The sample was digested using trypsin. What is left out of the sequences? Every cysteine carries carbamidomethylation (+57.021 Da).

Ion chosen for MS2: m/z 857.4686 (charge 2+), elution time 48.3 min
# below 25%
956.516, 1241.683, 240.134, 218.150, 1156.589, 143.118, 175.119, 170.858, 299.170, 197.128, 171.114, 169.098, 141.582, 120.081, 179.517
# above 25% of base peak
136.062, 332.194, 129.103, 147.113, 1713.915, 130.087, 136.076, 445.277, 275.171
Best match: AVSNPDRPFTAIIGGAK
Confidence in the match: 90%
Modified residues: none; Chemical formula: C76H124N22O23; Calculated monoisotopic mass: 1712.9210 Da; Precursor mass error: +1.0 ppm; Share of listed intensity explained: 60%; Cleavages seen: 7 of 16; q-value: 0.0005; Neutral mass: 1712.923 Da; Residues whose order the peaks leave open: A1-V2, S3-A11
Interpreted peaks:
120.081,Imm-F
129.103,y(1)-H2O
130.087,y(1)-NH3
143.118,a(2)
147.113,y(1)
171.114,b(2)
218.150,y(2)
240.134,b(3)-H2O
275.171,y(3)
299.170,IGGA internal
332.194,y(4)
445.277,y(5)
1156.589,b(11)